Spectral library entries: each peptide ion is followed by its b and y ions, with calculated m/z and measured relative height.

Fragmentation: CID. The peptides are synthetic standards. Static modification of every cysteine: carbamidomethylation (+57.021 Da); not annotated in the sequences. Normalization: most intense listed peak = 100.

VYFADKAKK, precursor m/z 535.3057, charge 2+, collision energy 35
<peaks>
263.139 | 30 "b2",
275.208 | 2 "y2",
346.245 | 5 "y3",
404.240 | 54 "y7^2+",
410.207 | 11 "b3",
462.253 | 5 "b8^2+",
474.340 | 26 "y4",
481.245 | 4 "b4",
485.771 | 48 "y8^2+",
589.367 | 13 "y5",
596.271 | 13 "b5",
660.404 | 33 "y6",
724.366 | 4 "b6",
795.404 | 14 "b7",
807.472 | 100 "y7",
923.499 | 31 "b8",
970.536 | 5 "y8"
</peaks>

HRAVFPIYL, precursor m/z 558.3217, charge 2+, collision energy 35
<peaks>
294.167 | 2 "b2",
295.165 | 23 "y2",
354.701 | 11 "b6^2+",
411.243 | 30 "b7^2+",
464.273 | 12 "b4",
492.774 | 100 "b8^2+",
505.302 | 15 "y4",
611.341 | 20 "b5",
652.370 | 10 "y5",
821.478 | 43 "b7",
822.476 | 15 "y7",
984.541 | 4 "b8"
</peaks>

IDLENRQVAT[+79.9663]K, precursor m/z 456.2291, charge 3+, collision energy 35
<peaks>
147.113 | 3 "y1",
200.086 | 52 "y3^2+",
229.118 | 32 "b2",
313.649 | 1 "y5^2+",
328.127 | 3 "y2",
342.202 | 66 "b3",
371.198 | 3 "b6^2+",
391.700 | 3 "y6^2+",
399.164 | 18 "y3",
435.227 | 4 "b7^2+",
448.721 | 7 "y7^2+",
471.245 | 4 "b4",
484.762 | 4 "b8^2+",
498.232 | 4 "y4",
513.242 | 11 "y8^2+",
520.280 | 37 "b9^2+",
569.784 | 100 "y9^2+",
585.288 | 3 "b5",
610.787 | 1 "b10^2+",
626.291 | 1 "y5",
627.298 | 62 "y10^2+",
782.392 | 1 "y6"
</peaks>

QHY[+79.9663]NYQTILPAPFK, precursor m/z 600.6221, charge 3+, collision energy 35
<peaks>
255.081 | 1 "b3^2+",
266.125 | 1 "b2",
280.166 | 6 "y5^2+",
294.181 | 2 "y2",
312.102 | 1 "b4^2+",
336.708 | 6 "y6^2+",
391.234 | 8 "y3",
393.250 | 8 "y7^2+",
443.773 | 9 "y8^2+",
457.663 | 11 "b6^2+",
462.271 | 3 "y4",
508.187 | 31 "b7^2+",
509.154 | 4 "b3",
559.324 | 100 "y5",
564.729 | 58 "b8^2+",
589.334 | 77 "y10^2+",
621.271 | 60 "b9^2+",
623.197 | 2 "b4",
646.356 | 2 "y11^2+",
669.798 | 5 "b10^2+",
672.408 | 49 "y6",
705.316 | 8 "b11^2+",
753.842 | 3 "b12^2+",
767.871 | 4 "y12^2+",
785.492 | 13 "y7",
786.261 | 15 "b5",
827.377 | 4 "b13^2+",
836.400 | 6 "y13^2+",
886.540 | 8 "y8",
914.319 | 3 "b6",
1014.598 | 2 "y9",
1015.367 | 12 "b7",
1128.451 | 6 "b8"
</peaks>

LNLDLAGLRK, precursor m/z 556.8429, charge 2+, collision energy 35
<peaks>
228.134 | 56 "b2",
303.214 | 10 "y2",
329.224 | 8 "y6^2+",
341.218 | 14 "b3",
386.737 | 4 "y7^2+",
416.298 | 13 "y3",
443.279 | 67 "y8^2+",
456.245 | 51 "b4",
473.319 | 70 "y4",
483.790 | 8 "b9^2+",
500.301 | 69 "y9^2+",
544.357 | 84 "y5",
569.329 | 8 "b5",
640.366 | 13 "b6",
657.441 | 100 "y6",
697.388 | 3 "b7",
772.468 | 85 "y7",
810.472 | 4 "b8",
885.552 | 63 "y8",
966.573 | 20 "b9",
999.595 | 7 "y9"
</peaks>

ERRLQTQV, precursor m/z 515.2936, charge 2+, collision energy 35
<peaks>
278.172 | 2 "b4^2+",
286.151 | 3 "b2",
342.201 | 2 "b5^2+",
347.193 | 3 "y3",
392.725 | 10 "b6^2+",
442.252 | 8 "b3",
450.772 | 100 "y7^2+",
456.754 | 26 "b7^2+",
475.251 | 2 "y4",
555.336 | 1 "b4",
588.335 | 1 "y5",
744.436 | 4 "y6"
</peaks>

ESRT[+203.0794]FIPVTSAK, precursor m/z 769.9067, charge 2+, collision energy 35
<peaks>
218.150 | 1 "y2",
305.182 | 9 "y3",
373.183 | 2 "b3",
406.230 | 17 "y4",
505.298 | 2 "y5",
567.295 | 1 "b8^2+",
602.351 | 80 "y6",
677.310 | 2 "b4",
696.854 | 4 "b11^2+",
705.385 | 100 "y11^2+",
715.435 | 4 "y7",
824.378 | 5 "b5",
862.503 | 4 "y8",
937.463 | 77 "b6",
1034.515 | 2 "b7",
1133.584 | 25 "b8",
1234.631 | 16 "b9",
1321.663 | 9 "b10",
1322.731 | 4 "y10",
1392.701 | 20 "b11"
</peaks>

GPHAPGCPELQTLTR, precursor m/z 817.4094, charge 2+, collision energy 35
<peaks>
292.140 | 3 "b3",
363.178 | 17 "b4",
460.230 | 1 "b5",
572.764 | 1 "b11^2+",
618.357 | 2 "y5",
636.324 | 9 "y11^2+",
671.843 | 8 "y12^2+",
677.282 | 6 "b7",
730.354 | 3 "b14^2+",
731.441 | 6 "y6",
740.372 | 100 "y13^2+",
774.335 | 2 "b8",
788.899 | 2 "y14^2+",
903.378 | 2 "b9",
957.536 | 11 "y8",
1016.462 | 2 "b10",
1117.567 | 2 "y9",
1144.520 | 2 "b11",
1174.589 | 4 "y10",
1271.641 | 96 "y11",
1342.678 | 11 "y12"
</peaks>

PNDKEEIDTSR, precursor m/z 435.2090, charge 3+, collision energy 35
<peaks>
175.119 | 3 "y1",
212.103 | 10 "b2",
239.616 | 2 "y4^2+",
262.151 | 11 "y2",
292.637 | 5 "b5^2+",
296.158 | 6 "y5^2+",
327.130 | 10 "b3",
357.159 | 12 "b6^2+",
360.680 | 2 "y6^2+",
363.199 | 51 "y3",
413.701 | 45 "b7^2+",
425.201 | 2 "y7^2+",
455.225 | 5 "b4",
471.214 | 22 "b8^2+",
478.226 | 100 "y4",
489.249 | 13 "y8^2+",
521.738 | 7 "b9^2+",
546.762 | 55 "y9^2+",
565.254 | 2 "b10^2+",
584.267 | 6 "b5",
591.310 | 26 "y5",
603.784 | 78 "y10^2+",
713.310 | 10 "b6",
720.352 | 10 "y6",
826.394 | 2 "b7",
849.395 | 7 "y7"
</peaks>

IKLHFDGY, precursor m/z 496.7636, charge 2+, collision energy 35
<peaks>
182.081 | 30 "y1",
239.103 | 34 "y2",
242.186 | 23 "b2",
246.668 | 1 "b4^2+",
320.202 | 8 "b5^2+",
354.130 | 9 "y3",
355.270 | 17 "b3",
376.174 | 1 "y6^2+",
377.716 | 24 "b6^2+",
406.227 | 28 "b7^2+",
440.222 | 34 "y7^2+",
492.329 | 5 "b4",
501.198 | 3 "y4",
638.257 | 32 "y5",
639.398 | 35 "b5",
751.341 | 100 "y6",
754.425 | 35 "b6",
811.446 | 19 "b7",
879.436 | 19 "y7"
</peaks>